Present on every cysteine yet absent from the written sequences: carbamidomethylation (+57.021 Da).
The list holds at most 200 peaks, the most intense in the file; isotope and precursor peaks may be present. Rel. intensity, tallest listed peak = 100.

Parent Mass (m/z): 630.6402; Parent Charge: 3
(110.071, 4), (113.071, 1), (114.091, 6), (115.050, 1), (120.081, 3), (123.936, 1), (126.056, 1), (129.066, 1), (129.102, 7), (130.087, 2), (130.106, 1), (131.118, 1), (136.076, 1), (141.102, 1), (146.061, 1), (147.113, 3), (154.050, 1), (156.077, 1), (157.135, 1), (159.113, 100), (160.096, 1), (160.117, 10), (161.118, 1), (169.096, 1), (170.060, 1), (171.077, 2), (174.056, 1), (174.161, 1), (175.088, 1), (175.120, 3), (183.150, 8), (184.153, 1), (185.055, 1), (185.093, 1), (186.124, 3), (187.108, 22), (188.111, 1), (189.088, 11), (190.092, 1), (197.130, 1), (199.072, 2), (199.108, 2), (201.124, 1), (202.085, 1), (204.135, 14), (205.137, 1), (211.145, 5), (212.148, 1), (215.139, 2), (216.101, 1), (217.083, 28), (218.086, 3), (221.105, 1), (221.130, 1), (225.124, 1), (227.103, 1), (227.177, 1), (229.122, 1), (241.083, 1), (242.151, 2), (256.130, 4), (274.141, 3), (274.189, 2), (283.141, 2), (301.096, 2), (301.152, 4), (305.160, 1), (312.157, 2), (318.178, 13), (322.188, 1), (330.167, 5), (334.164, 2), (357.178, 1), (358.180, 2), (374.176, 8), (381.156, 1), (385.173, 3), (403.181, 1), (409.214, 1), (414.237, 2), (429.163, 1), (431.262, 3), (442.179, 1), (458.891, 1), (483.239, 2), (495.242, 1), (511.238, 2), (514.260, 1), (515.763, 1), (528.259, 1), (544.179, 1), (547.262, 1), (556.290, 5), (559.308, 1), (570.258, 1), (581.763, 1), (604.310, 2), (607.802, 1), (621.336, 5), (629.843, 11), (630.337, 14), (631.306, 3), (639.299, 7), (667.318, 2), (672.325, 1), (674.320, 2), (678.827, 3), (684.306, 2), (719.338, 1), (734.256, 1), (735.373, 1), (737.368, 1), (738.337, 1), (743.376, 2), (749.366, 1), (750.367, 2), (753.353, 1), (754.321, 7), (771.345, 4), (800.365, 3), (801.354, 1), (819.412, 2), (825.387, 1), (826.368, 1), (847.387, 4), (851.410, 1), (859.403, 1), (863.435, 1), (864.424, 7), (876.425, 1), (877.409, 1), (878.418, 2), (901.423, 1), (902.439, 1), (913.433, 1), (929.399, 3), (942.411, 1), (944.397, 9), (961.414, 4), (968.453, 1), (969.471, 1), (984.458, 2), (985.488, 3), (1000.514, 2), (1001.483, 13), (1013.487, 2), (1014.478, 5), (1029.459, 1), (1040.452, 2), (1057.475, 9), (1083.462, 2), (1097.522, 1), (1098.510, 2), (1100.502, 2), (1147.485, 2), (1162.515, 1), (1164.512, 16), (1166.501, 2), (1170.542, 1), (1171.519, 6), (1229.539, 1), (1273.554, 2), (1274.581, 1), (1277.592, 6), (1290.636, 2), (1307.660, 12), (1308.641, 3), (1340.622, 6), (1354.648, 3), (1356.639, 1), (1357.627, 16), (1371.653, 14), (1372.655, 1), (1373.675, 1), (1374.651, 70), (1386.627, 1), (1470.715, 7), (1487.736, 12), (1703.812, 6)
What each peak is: 147.113 is y1; 204.135 is y2; 864.424 is y8; 1703.812 is y16; 187.108 is b2; 274.141 is b3; 1273.554 is b12; 1386.627 is b13; 129.102 is y1-H2O; 130.087 is y1-NH3; 186.124 is y2-H2O; 169.096 is b2-H2O; 256.130 is b3-H2O; 159.113 is a2; 283.141 is internal VNS-H2O; 301.152 is internal VNS; 414.237 is internal LVNS; 110.071 is immonium H; 130.106 is y1-H2O isotope; 160.117 is a2 isotope; 161.118 is a2 2nd isotope; 188.111 is b2 isotope; 205.137 is y2 isotope
Best candidate: SVSGPQ(-17.03)GHHRSCLVNSGK (25%); SVSGPQGHHRSCLVN(-17.03)SGK (5%)

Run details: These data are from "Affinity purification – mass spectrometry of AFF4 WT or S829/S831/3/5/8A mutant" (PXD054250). Source organism: Homo sapiens. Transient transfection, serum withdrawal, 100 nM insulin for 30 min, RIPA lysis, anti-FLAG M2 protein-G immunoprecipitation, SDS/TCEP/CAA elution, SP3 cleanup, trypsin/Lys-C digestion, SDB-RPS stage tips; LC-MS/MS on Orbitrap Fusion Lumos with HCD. Recorded for this sample: strain: HEK293T; material: cells; treatment: insulin; dose: 100 nM; time: 30 min; extract: anti-FLAG immunoprecipitation. The protease here was trypsin. Measurements were performed with Orbitrap Fusion Lumos as the instrument. Note that fragments of known charge are reported as if singly charged.